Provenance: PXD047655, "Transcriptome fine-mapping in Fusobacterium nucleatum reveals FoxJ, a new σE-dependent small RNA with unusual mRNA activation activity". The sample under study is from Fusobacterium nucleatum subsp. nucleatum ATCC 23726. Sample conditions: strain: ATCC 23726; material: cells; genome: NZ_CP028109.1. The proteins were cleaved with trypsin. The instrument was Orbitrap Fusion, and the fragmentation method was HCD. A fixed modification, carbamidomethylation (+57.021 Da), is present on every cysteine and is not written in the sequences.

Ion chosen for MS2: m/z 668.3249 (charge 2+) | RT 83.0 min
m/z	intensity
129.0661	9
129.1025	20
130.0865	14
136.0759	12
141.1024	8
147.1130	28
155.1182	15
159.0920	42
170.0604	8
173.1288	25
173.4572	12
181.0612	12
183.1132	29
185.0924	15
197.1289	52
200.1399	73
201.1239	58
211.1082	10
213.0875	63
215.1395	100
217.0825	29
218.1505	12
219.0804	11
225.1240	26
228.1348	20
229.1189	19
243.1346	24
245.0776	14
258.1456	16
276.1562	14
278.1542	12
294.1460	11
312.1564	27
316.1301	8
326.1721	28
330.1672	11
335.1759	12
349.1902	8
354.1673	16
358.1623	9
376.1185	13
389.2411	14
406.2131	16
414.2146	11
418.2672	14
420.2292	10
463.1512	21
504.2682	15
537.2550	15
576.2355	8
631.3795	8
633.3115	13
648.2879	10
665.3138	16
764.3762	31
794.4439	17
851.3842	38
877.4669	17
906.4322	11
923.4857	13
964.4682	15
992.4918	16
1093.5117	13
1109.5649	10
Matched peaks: 147.1130 y1 +K, 276.1562 y2 +E, 389.2411 y3 +I, 504.2682 y4 +D, 633.3115 y5 +E, 851.3842 y7 +SM, 964.4682 y8 +L, 1093.5117 y9 +E, 243.1346 b2 +EI, 129.1025 y1-18, 130.0865 y1-17, 258.1456 y2-18, 225.1240 b2-18, 354.1673 b3-18, 215.1395 a2, 312.1564 ELS-18 internal, 330.1672 ELS internal, 358.1623 EDI internal, 376.1185 MED internal, 463.1512 SMED internal
Likeliest peptide: EIELSMEDIEK
Confidence: high, 99%
Modifications: none
Molecular formula: C56H94N12O23S
Theoretical neutral mass: 1334.6275 Da
Matched intensity: 34%
Bonds covered: 8 of 10
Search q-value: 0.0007
Protein match: Metal-dependent carboxypeptidase (taq, D5RE17)
Organism: Fusobacterium nucleatum
Observed mass: 1334.635 Da
Order not fixed by the main ion series: E1-I2, S5-M6
Probably mixed in: NLWEYNVTVAK (2+, m/z 668.85): 218.1505 y2, 228.1348 b2, 414.2146 b3, 418.2672 y4, 631.3795 y6, 794.4439 y7, 923.4857 y8, 1109.5649 y9